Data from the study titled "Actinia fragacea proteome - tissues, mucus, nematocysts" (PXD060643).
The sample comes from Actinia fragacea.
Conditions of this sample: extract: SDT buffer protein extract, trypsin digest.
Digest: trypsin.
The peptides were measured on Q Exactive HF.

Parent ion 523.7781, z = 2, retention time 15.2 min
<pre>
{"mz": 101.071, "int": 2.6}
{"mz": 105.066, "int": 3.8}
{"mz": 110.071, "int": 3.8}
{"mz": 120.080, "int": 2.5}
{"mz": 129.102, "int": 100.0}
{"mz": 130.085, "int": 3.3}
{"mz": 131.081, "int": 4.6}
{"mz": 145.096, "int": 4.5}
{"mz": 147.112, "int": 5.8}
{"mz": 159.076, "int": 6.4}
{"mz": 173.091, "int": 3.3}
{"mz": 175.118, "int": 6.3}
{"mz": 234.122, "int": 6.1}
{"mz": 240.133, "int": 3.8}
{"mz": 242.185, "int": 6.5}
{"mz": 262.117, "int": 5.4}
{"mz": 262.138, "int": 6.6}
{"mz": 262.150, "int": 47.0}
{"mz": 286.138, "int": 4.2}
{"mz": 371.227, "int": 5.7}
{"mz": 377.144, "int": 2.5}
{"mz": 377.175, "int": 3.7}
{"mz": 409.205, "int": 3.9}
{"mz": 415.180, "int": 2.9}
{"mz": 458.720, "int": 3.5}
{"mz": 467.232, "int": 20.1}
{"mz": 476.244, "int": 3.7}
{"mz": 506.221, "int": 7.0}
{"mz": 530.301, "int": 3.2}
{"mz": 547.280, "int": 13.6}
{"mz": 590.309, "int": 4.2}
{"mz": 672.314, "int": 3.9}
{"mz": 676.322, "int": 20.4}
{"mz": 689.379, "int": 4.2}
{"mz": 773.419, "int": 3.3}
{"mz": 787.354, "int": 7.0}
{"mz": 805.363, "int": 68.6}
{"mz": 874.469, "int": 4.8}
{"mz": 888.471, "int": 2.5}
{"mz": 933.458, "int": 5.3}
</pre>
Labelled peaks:
* 175.118 = y1
* 262.150 = y2
* 377.175 = y3
* 476.244 = y4
* 547.280 = y5
* 676.322 = y6
* 805.363 = y7
* 933.458 = y8
* 467.232 = y8 2+
* 242.185 = b2
* 371.227 = b3
* 787.354 = y7-H2O
* 458.720 = y8-NH3 2+
* 286.138 = internal-AVD
* 415.180 = internal-EAVD
Top hit: IKEEAVDSR
Conf.: 99%
Modified residues: none
Elemental formula: C43H75N13O17
Monoisotopic mass: 1045.5404 Da
Error: +1.2 ppm
Matched intensity: 52%
Bond coverage: 8 of 8